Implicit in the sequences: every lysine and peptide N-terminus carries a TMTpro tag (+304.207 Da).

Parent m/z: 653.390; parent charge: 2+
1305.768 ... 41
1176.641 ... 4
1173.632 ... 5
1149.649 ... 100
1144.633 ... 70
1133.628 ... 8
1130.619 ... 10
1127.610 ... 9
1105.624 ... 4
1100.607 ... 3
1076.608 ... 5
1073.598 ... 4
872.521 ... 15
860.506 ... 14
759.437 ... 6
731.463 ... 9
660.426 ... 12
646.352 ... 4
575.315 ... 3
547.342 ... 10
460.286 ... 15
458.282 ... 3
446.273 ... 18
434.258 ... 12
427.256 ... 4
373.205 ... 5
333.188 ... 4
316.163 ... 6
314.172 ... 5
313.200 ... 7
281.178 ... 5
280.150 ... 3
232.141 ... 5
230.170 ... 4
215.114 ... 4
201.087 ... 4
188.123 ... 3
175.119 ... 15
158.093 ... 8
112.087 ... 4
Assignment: EILAELTGR
Certainty: high
Modifications: only the fixed ones | Chemical formula: C51[13C]7H101N13[15N]2O18 | Monoisotopic mass: 1304.7625 Da | Intensity explained: 42% | Cleavages seen: 8 of 8 | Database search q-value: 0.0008 | Stretches of unproven order: none
Assigned peaks:
- y1, 175.119
- y2, 232.141
- y3, 333.188
- y4, 446.273
- y5, 575.315
- y6, 646.352
- y7, 759.437
- y8, 872.521
- b1, 434.258
- b2, 547.342
- b3, 660.426
- b4, 731.463
- b5, 860.506
- y1-NH3, 158.093
- y2-NH3, 215.114
- y3-NH3, 316.163
- p, 1305.768
- LAE internal, 314.172
- ILAE internal, 427.256
- immonium R-NH3, 112.087

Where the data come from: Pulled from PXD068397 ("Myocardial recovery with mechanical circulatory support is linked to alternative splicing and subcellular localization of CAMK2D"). Taxonomy: Homo sapiens. Heart tissue reduced/alkylated (TCEP, chloroacetamide), SP3 Lys-C/trypsin digestion, TiO2 then Fe-NTA phosphopeptide enrichment, TMTpro labelling, high-pH reversed-phase fractionation into 12 fractions, nanoLC C18 on Q Exactive HF-X, DDA top15 HCD. The protease used was trypsin. Instrument of acquisition: Q Exactive HF-X. Note that fragments of known charge are reported as if singly charged.